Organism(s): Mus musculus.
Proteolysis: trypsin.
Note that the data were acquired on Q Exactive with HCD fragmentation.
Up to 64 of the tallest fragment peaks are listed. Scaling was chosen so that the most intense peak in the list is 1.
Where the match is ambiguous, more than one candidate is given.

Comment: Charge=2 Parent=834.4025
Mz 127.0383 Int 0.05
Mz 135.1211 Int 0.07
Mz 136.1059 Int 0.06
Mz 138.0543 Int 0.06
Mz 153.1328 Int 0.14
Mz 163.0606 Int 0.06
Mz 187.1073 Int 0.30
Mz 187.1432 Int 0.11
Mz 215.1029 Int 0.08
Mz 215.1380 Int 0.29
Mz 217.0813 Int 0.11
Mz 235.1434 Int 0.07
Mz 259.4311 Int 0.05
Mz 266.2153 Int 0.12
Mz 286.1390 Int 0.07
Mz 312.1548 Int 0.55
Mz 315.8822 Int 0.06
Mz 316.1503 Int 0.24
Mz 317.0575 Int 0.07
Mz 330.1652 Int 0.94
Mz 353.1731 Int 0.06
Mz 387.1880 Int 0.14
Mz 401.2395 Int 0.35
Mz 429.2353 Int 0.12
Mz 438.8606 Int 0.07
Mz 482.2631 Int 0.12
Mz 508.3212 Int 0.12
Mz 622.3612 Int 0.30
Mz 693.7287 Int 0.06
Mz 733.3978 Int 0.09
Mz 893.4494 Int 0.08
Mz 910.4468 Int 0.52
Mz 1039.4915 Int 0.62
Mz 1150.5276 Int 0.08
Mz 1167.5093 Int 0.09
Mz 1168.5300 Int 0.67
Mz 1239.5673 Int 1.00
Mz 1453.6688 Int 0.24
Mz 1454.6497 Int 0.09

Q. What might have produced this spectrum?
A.
1. LTDVAEEC[+57.0215]QNNQLK[+6.0201] (0.99)

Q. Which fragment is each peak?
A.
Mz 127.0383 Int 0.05 n/a
Mz 135.1211 Int 0.07 y1-H2O+
Mz 136.1059 Int 0.06 y1-NH3+
Mz 138.0543 Int 0.06 n/a
Mz 153.1328 Int 0.14 y1+
Mz 163.0606 Int 0.06 n/a
Mz 187.1073 Int 0.30 internal-DV-CO
Mz 187.1432 Int 0.11 a2+
Mz 215.1029 Int 0.08 internal-DV
Mz 215.1380 Int 0.29 b2+
Mz 217.0813 Int 0.11 internal-TD
Mz 235.1434 Int 0.07 n/a
Mz 259.4311 Int 0.05 n/a
Mz 266.2153 Int 0.12 y2+
Mz 286.1390 Int 0.07 internal-DVA
Mz 312.1548 Int 0.55 b3-H2O+
Mz 315.8822 Int 0.06 n/a
Mz 316.1503 Int 0.24 internal-TDV
Mz 317.0575 Int 0.07 n/a
Mz 330.1652 Int 0.94 b3+
Mz 353.1731 Int 0.06 n/a
Mz 387.1880 Int 0.14 internal-TDVA
Mz 401.2395 Int 0.35 a4+
Mz 429.2353 Int 0.12 b4+
Mz 438.8606 Int 0.07 n/a
Mz 482.2631 Int 0.12 b5-H2O+
Mz 508.3212 Int 0.12 y4+
Mz 622.3612 Int 0.30 y5+
Mz 693.7287 Int 0.06 n/a
Mz 733.3978 Int 0.09 y6-NH3+
Mz 893.4494 Int 0.08 n/a
Mz 910.4468 Int 0.52 y7+
Mz 1039.4915 Int 0.62 y8+
Mz 1150.5276 Int 0.08 y9-H2O+
Mz 1167.5093 Int 0.09 n/a
Mz 1168.5300 Int 0.67 y9+
Mz 1239.5673 Int 1.00 y10+
Mz 1453.6688 Int 0.24 y12+
Mz 1454.6497 Int 0.09 n/a

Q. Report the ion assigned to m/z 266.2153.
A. m/z 266.2153 is identified as y2+, representing the last 2 residues (LK), charge 1+.

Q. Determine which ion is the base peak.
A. The peak at m/z 1239.5673 is y10+: the last 10 residues (AEECQNNQLK), charge 1+.